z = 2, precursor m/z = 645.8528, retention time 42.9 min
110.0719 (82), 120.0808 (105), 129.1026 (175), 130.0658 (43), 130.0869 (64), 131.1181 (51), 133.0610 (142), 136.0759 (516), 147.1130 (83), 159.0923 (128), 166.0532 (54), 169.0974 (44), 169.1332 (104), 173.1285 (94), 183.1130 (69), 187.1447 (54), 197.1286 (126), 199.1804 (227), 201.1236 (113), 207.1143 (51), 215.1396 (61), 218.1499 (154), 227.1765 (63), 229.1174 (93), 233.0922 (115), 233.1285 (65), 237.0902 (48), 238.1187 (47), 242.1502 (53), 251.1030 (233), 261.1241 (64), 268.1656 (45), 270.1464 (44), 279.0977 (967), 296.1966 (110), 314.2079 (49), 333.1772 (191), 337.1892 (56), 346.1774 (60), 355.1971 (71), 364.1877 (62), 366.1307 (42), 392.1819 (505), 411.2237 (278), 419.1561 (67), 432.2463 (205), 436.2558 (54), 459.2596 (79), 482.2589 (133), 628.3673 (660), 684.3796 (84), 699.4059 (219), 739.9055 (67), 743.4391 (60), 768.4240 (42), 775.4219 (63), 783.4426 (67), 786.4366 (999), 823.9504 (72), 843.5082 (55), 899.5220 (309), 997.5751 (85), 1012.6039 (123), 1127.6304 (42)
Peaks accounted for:
y1 +K 147.11
y2 +A 218.15
y3 +D 333.18
y4 +V 432.25
y6 +PV 628.37
y7 +A 699.41
y8 +S 786.44
y9 +I 899.52
y10 +L 1012.60
y11 +D 1127.63
b2 +YD 279.10
b3 +L 392.18
y1-H2O 129.10
y1-NH3 130.09
y2-NH3 201.12
y8-H2O 768.42
a2 251.10
a3 364.19
internal-AP 169.10
internal-PV-CO 169.13
internal-PV 197.13
internal-LI-CO 199.18
internal-LI 227.18
internal-DL 229.12
internal-APV 268.17
internal-PVV 296.20
internal-LIS 314.21
internal-SAPV 355.20
internal-PVVD 411.22
internal-PVVDA 482.26
imm Y 136.08
Peptide call: YDLISAPVVDAK
Assignment confidence: 99%
Modified residues: none; Formula: C59H95N13O19; Calculated mass: 1289.6867 Da; Precursor mass error: +3.4 ppm; Matched intensity: 75%; Bonds covered: 10 of 11; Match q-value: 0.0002; Neutral mass: 1289.691 Da; Order taken from the database: P7-V8

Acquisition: Digestion enzyme: trypsin. Mass spectrometer Q Exactive, fragmentation HCD.